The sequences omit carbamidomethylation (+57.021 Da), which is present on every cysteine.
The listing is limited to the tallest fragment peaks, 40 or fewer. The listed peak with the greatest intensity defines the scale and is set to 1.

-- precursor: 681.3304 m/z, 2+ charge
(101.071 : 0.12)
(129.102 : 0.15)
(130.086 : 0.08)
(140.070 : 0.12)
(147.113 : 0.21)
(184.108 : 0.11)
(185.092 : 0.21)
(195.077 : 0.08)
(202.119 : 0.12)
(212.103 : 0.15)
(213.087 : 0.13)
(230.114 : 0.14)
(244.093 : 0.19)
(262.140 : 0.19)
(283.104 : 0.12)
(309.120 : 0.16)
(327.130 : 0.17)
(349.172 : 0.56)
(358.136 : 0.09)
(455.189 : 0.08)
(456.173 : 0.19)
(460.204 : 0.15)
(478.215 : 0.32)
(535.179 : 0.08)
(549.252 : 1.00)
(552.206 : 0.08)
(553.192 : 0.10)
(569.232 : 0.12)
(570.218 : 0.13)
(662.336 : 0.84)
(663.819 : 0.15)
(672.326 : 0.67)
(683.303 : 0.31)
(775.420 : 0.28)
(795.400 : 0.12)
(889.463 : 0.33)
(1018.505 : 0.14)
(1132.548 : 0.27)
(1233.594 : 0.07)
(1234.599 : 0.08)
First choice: QTNENIIAESDK
Conf.: near certain
Modifications: none
Intensity explained: 86%
Bond coverage: 11 of 11
Measured neutral mass: 1360.646 Da
Matched peaks:
- 549.252: y5
- 662.336: y6
- 672.326: parent-H2O++
- 349.172: y3
- 889.463: y8
- 478.215: y4
- 683.303: b6-NH3
- 775.420: y7
- 1132.548: y10
- 147.113: y1
- 262.140: y2
- 456.173: b4-NH3
- 244.093: internal NE
- 327.130: b3-NH3
- 212.103: b2-H2O
- 129.102: y1-H2O
- 460.204: y4-H2O
- 1018.505: y9
- 230.114: b2
- 213.087: b2-NH3
- 570.218: b5-NH3
- 101.071: a1
- 795.400: b7-H2O
- 569.232: b5-H2O
- 202.119: a2
- 358.136: internal NEN
- 130.086: y1-NH3
- 455.189: b4-H2O
- 1234.599: y11 isotope
- 1233.594: y11

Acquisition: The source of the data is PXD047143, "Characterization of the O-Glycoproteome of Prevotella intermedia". Organism: Prevotella intermedia ATCC 25611 = DSM 20706. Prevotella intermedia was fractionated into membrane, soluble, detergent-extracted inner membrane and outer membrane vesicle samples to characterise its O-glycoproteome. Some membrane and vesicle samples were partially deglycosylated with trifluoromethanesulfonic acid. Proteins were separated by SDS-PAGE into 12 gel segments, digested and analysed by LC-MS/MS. Sample details: strain: ATCC 25611. For digestion, trypsin was used. What were the spectra measured on? Orbitrap Fusion Lumos.